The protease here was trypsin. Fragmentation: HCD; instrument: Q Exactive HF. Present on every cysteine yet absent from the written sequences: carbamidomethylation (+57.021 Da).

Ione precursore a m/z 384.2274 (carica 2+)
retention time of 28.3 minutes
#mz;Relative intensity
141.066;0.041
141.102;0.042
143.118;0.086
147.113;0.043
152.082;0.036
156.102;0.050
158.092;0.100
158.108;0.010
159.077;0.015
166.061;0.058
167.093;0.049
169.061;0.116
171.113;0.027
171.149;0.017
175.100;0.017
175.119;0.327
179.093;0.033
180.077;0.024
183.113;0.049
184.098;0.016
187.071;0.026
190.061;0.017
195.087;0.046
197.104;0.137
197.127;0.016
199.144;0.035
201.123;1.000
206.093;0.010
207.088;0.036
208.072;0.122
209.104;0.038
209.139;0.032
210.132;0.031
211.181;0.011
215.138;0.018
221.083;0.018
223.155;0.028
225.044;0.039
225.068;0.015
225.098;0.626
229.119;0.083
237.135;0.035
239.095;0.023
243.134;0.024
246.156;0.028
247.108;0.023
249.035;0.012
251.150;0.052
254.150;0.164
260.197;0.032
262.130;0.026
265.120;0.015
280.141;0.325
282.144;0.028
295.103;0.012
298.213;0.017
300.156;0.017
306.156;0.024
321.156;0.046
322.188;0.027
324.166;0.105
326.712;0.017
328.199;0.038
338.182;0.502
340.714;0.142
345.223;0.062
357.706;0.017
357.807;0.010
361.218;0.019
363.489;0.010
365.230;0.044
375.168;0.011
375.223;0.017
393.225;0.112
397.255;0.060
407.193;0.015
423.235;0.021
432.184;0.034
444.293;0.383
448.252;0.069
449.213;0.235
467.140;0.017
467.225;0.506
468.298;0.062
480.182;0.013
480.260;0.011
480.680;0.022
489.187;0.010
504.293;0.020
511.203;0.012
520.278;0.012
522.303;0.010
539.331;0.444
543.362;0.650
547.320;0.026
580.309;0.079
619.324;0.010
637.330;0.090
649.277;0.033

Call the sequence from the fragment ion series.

The precursor appears at m/z 384.2274 with charge 2+; its neutral mass is 766.440 Da.

From a start of water plus a proton (19.018), the y ions read from the C-terminal end:
y1 175.119: +156.101 = R
y2 246.156: +71.037 = A
y3 345.223: +99.067 = V
y4 444.293: +99.070 = V
y5 543.362: +99.069 = V
Mass difference, last y ion to MH+: 224.09 = a gap that fits H + S (order open)

b series from the N-terminal end, starting value H+ (1.007):
b2 225.098: +224.091 = a gap that fits H + S (order open)
b3 324.166: +99.068 = V
b4 423.235: +99.069 = V
b5 522.303: +99.068 = V
Difference between MH+ less water and the last b ion: 227.13 = a gap that fits A + R, or L/I + N, or Q + V (order open)

Putting the steps together: <gap 224.091>VVVAR. This is not a full sequence.

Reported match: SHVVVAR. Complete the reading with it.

SH accounts for the 224.091 gap (calc. 224.091).
Total: 766.445 Da calculated, 766.440 Da from the precursor.

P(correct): 0.90
Peak annotations: 158.09: y1-NH3 | 175.12: y1 | 197.10: a2 | 207.09: b2-H2O | 225.10: b2 | 246.16: y2 | 298.21: int. VVV | 306.16: b3-H2O | 324.17: b3 | 328.20: y3-NH3 | 340.71: y6++ | 345.22: y3 | 375.22: precursor-H2O++ | 423.24: b4 | 444.29: y4 | 504.29: b5-H2O | 522.30: b5 | 543.36: y5